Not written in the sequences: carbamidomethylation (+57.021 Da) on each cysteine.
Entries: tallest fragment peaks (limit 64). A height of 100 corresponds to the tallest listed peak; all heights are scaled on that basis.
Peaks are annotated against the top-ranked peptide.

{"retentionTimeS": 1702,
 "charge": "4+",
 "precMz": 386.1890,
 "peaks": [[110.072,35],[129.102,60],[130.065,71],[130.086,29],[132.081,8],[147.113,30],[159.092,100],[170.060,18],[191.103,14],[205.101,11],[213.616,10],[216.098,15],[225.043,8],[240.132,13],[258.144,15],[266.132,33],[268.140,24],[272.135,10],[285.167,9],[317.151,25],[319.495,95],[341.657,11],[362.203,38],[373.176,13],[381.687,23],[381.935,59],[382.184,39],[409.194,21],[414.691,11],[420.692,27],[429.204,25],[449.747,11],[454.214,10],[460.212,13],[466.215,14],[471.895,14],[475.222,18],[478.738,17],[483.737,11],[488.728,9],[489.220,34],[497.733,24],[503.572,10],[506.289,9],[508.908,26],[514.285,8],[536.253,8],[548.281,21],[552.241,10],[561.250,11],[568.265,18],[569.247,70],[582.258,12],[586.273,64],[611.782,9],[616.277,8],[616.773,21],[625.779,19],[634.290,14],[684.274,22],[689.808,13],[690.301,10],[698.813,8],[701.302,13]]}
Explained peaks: 147.113 is y1 +K; 362.203 is y3 +SQ; 548.281 is y4 +W; 478.738 is y7(2+) +DRH; 319.495 is y7(3+); 536.253 is y8(2+) +D; 471.895 is y10(3+) +RW; 285.167 is b2 +QR; 586.273 is b4 +WD; 701.302 is b5 +D; 429.204 is b6(2+) +R; 497.733 is b7(2+) +H; 634.290 is b9(2+) +WS; 129.102 is y1-H2O; 130.086 is y1-NH3; 258.144 is y2-NH3; 266.132 is y4-NH3(2+); 268.140 is b2-NH3; 568.265 is b4-H2O; 569.247 is b4-NH3; 684.274 is b5-NH3; 420.692 is b6-NH3(2+); 488.728 is b7-H2O(2+); 489.220 is b7-NH3(2+); 582.258 is b8-NH3(2+); 625.779 is b9-NH3(2+); 689.808 is b10-NH3(2+); 381.687 is parent-H2O(4+); 381.935 is parent-NH3(4+); 216.098 is int SQ; 272.135 is int DR; 409.194 is int DRH; 110.072 is imm. H; 159.092 is imm. W; 382.184 is parent-NH3(4+) M+1
Proposed peptides:
1) QRWDDRHWSQK (very high)
Formula: C67H96N24O19
Error: -0.9 ppm
Intensity explained: 72%
Bond coverage: 10 of 10
Neutral mass: 1540.727 Da

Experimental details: In terms of species, the sample is from Homo sapiens. Peptides were produced with trypsin as the protease. Fragmentation technique: HCD.